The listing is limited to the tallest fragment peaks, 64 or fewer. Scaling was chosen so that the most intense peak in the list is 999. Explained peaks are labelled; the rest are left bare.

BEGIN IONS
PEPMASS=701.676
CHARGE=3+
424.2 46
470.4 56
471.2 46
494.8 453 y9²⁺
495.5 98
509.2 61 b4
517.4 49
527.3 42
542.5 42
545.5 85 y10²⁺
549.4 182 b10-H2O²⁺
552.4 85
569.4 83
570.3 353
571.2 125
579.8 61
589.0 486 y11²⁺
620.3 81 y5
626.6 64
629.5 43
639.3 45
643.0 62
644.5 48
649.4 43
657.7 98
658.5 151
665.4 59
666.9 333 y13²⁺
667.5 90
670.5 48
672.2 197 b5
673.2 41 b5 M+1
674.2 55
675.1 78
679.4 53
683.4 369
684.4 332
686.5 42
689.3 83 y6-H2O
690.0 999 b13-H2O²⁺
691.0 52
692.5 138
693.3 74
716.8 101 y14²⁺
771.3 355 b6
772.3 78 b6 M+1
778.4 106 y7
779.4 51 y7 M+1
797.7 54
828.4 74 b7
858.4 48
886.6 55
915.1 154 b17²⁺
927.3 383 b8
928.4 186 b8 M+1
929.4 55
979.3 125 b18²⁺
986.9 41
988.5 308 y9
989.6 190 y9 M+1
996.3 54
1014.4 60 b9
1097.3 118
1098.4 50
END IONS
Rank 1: MDVYYVGVSTPIASDMVQK, confident
Chemical formula: C93H147N21O30S2 | Backbone bonds with an ion: 11 of 18 | Observed mass: 2102.006 Da | Order not shown by the fragments: M1-Y4, P11-I12, A13-S14, D15-V17

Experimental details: This sample is of Bacteroides thetaiotaomicron origin. Bacteroides thetaiotaomicron strain 3731 was grown on seaweed-derived carrageenan or galactose as the sole carbon source, in triplicate. Soluble, secreted and membrane proteomes were enriched and analysed by LC-MS/MS to find proteins used in seaweed polysaccharide degradation. The digest was prepared with trypsin. Instrument for these spectra: LTQ Orbitrap Classic. Low-resolution MS/MS; allow 0.5 m/z on fragment masses.